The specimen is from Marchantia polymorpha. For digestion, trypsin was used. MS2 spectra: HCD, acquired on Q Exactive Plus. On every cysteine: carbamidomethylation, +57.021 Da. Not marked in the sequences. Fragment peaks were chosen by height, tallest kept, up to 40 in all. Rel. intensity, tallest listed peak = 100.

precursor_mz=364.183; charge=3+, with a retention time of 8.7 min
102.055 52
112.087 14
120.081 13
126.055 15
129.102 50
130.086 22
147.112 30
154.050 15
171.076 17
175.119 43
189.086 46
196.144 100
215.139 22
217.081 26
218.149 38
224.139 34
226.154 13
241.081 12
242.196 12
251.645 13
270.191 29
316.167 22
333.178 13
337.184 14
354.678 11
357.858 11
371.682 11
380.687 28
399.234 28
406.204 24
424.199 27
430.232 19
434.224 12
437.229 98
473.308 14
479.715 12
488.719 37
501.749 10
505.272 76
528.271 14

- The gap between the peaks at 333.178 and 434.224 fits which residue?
  The distance between the peaks is 101.046, which fits the residue mass of threonine (T), 101.048.

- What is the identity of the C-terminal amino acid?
  Lysine, symbol K.

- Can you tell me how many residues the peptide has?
  A total of 9 residues.

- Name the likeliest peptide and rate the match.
  RLEEETDAK (almost certain, 99%)

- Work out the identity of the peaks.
  147.11 is y1, 218.15 is y2, 333.18 is y3, 434.22 is y4, 270.19 is b2, 399.23 is b3, 528.27 is b4, 129.10 is y1-H2O, 130.09 is y1-NH3, 242.20 is a2, 102.06 is imm E, 112.09 is imm R-NH3

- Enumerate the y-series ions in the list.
  y1, y2, y3 and y4.

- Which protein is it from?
  V-type proton ATPase subunit G (AXG93_3825s1220, A0A176WA06), residues 144 to 152; it is shared, with other genes numbering 1.